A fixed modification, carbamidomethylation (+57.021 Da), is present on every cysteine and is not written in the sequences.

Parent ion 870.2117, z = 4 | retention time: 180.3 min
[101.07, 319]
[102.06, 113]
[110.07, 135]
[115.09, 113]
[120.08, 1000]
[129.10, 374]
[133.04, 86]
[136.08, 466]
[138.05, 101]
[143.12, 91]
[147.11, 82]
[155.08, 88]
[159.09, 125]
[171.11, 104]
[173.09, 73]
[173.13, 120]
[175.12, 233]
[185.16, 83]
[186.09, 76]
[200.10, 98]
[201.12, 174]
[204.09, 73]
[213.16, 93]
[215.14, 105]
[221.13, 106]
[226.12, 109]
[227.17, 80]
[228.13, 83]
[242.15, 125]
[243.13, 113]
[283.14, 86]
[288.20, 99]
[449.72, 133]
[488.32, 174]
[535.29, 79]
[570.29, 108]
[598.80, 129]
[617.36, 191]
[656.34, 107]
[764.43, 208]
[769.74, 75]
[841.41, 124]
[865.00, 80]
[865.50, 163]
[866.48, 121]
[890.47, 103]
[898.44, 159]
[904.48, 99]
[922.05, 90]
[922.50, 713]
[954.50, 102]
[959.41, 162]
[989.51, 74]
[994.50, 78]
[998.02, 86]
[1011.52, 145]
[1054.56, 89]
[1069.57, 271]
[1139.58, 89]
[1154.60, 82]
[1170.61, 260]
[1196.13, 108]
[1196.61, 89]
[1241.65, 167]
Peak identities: y1 +R at 175.12, y2 +L at 288.20, y4 +SI at 488.32, y5 +E at 617.36, y6 +F at 764.43, y8 +GT at 922.50, y9 +F at 1069.57, y9 2+ at 535.29, y10 +T at 1170.61, y11 +A at 1241.65, b5 at 656.34, b7 +GQ at 841.41, b8 +G at 898.44, b8 2+ at 449.72, b9 +L at 1011.52, b10 +Q at 1139.58, b10 2+ at 570.29, b11 2+ +G at 598.80, b16 2+ at 890.47, b17 2+ +Q at 954.50, b18 2+ +S at 998.02, b19 2+ +L at 1054.56, b21 3+ +QA at 769.74, y8-H2O at 904.48, b9-NH3 at 994.50, b18-NH3 2+ at 989.51, a1 at 101.07, int LG-CO at 143.12, int AT-H2O at 155.08, int LG at 171.11, int AT at 173.09, int SL-CO at 173.13, int GQ at 186.09, int QA at 200.10, int SL at 201.12, int EL-CO at 215.14, int IL at 227.17, int VQ at 228.13, int LQ at 242.15, int EL at 243.13, immonium E at 102.06, immonium F at 120.08
Plausible peptides: {"QREELGQGLQGVEQKVQSLQATFGTFESILR selected as M+1": "90%"}
PTMs: none | Formula: C151H246N44O50 | Theoretical neutral mass: 3475.8059 Da | Share of listed intensity explained: 70% | Cleavages seen: 19 of 30 | Organism: Homo sapiens | Precursor neutral mass: 3476.818 Da (M+1 peak)

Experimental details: The sample originates from Homo sapiens. Digestion was done with trypsin. The fragments were produced by HCD.